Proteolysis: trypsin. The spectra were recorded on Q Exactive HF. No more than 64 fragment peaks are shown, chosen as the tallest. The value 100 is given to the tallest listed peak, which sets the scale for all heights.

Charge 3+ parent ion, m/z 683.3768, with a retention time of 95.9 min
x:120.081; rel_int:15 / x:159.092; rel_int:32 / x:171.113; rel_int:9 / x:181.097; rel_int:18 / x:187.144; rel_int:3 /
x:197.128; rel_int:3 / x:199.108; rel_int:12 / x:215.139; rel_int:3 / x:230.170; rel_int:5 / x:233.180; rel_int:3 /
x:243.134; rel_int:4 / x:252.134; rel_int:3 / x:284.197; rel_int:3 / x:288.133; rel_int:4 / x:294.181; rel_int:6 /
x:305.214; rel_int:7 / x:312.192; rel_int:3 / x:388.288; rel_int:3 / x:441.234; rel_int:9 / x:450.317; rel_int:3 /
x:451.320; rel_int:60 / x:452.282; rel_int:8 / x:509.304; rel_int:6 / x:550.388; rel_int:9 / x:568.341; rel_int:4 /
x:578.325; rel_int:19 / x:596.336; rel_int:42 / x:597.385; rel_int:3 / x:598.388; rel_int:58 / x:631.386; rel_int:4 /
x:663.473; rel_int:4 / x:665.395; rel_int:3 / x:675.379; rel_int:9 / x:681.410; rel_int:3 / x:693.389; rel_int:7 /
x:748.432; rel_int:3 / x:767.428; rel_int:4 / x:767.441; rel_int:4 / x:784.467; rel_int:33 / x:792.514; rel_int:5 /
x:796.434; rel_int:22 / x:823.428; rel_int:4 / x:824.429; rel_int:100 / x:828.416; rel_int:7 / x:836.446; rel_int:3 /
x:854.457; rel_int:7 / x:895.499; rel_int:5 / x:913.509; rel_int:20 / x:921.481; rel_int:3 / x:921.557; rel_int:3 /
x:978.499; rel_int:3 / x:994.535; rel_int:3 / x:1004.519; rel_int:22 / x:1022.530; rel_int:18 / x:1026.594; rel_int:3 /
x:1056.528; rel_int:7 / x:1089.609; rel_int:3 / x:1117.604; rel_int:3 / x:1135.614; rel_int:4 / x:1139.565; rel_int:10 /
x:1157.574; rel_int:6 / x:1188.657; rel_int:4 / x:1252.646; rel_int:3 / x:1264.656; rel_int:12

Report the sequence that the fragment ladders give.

A precursor at m/z 683.3768 with charge 3+ means a neutral mass of 2047.109 Da.

y ladder, read from the C-terminal end, beginning with water plus a proton (19.018):
y1 451.320: +432.302 = K(+304.21)
y2 598.388: +147.068 = F
y3 784.467: +186.079 = W
y4 913.509: +129.042 = E
y5 1026.594: +113.085 = L/I
Taking the last y ion from MH+ leaves 1021.52 = a gap that this step does not resolve

b series from the N-terminal end, starting value H+ (1.007):
b1 452.282: +451.275 = F with the terminal +304.21
b2 509.304: +57.022 = G
b3 596.336: +87.032 = S
b4 693.389: +97.053 = P
b5 824.429: +131.040 = M
b6 921.481: +97.052 = P
b7 1022.530: +101.049 = T
b8 1135.614: +113.084 = L/I
b9 1264.656: +129.042 = E
Delta mass, final b ion to full peptide (MH+ minus water): 765.45 = a gap that this step does not resolve

Peptide: (tmtpro)-FGSPMPTIEWFK(tmtpro) | calculated mass: 2047.110 Da. Note that the steps do not separate L from I.

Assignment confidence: 99%
What each peak is:
- 120.081: Imm-F
- 159.092: Imm-W
- 171.113: int PT-CO
- 181.097: int PT-H2O
- 187.144: int TI-CO
- 197.128: int TI-H2O
- 199.108: int PT
- 215.139: int TI
- 243.134: int IE
- 294.181: int PTI-H2O
- 305.214: tag ion
- 312.192: int PTI
- 441.234: int PTIE
- 451.320: y1
- 452.282: b1
- 509.304: b2
- 568.341: a3
- 578.325: b3-H2O
- 596.336: b3
- 598.388: y2
- 665.395: a4
- 675.379: b4-H2O
- 693.389: b4
- 767.441: y3-NH3
- 784.467: y3
- 796.434: a5
- 824.429: b5
- 895.499: y4-H2O
- 913.509: y4
- 921.481: b6
- 994.535: a7
- 1004.519: b7-H2O
- 1022.530: b7
- 1026.594: y5
- 1117.604: b8-H2O
- 1135.614: b8
- 1264.656: b9